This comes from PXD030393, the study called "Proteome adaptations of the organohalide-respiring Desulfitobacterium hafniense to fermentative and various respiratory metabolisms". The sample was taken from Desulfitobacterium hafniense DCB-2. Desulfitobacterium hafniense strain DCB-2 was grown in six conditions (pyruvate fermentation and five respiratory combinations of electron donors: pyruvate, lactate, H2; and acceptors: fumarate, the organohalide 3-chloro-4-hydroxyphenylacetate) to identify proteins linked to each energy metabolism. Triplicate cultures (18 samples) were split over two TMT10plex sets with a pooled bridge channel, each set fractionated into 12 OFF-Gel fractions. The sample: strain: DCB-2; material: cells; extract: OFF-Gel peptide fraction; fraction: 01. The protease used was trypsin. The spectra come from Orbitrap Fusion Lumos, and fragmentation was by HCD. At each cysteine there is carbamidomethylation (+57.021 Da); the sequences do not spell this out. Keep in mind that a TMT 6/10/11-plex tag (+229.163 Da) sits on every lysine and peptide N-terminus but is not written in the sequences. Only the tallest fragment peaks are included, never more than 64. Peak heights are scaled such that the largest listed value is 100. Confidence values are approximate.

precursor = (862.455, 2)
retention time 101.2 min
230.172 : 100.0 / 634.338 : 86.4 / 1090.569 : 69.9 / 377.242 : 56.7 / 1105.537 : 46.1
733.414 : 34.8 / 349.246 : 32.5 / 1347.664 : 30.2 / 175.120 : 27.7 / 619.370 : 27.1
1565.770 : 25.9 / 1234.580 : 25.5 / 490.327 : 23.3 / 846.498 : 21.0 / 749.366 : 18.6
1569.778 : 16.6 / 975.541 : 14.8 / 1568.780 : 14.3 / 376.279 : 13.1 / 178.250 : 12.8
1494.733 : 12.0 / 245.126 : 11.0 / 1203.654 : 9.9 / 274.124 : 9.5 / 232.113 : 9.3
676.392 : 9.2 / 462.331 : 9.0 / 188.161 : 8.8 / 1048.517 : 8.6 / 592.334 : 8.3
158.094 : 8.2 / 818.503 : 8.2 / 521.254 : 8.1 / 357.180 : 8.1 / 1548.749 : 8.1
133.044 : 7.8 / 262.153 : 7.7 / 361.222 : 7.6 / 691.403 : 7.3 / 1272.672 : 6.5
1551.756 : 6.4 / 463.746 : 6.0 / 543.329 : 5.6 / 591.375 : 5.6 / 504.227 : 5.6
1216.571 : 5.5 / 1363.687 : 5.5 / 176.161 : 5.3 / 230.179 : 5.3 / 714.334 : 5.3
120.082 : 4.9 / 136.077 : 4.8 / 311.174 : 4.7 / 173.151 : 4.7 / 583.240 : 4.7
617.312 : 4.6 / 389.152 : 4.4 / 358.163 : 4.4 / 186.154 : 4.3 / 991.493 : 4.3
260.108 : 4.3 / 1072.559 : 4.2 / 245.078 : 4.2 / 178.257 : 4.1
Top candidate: FIEGGLEDLCVSR
ID confidence: 99%
Chemical formula: C72[13C]4H123N18[15N]O24S | Calculated monoisotopic mass: 1722.8814 Da | Explained intensity: 80% | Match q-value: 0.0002 | Protein match: Methionine--tRNA ligase (metG, B8FY31) | Taxon: Desulfitobacterium hafniense | Neutral mass: 1722.895 Da | Order not shown by the fragments: none
Labelled peaks:
120.082,imm. F
133.044,imm. C(cam)
158.094,y1-NH3
175.120,y1
230.172,cleaved tag
232.113,CV-CO internal
245.078,ED internal
245.126,y2-NH3
260.108,CV internal
262.153,y2
274.124,LC internal
349.246,a1
357.180,IEGG internal
358.163,LED internal
361.222,y3
377.242,b1
389.152,DLC internal
462.331,a2
490.327,b2
504.227,y4-NH3
521.254,y4
591.375,a3
617.312,y5-NH3
619.370,b3
634.338,y5
676.392,b4
733.414,b5
749.366,y6
818.503,a6
846.498,b6
975.541,b7
991.493,y8
1048.517,y9
1072.559,b8-H2O
1090.569,b8
1105.537,y10
1203.654,b9
1216.571,y11-H2O
1234.580,y11
1347.664,y12
1363.687,b10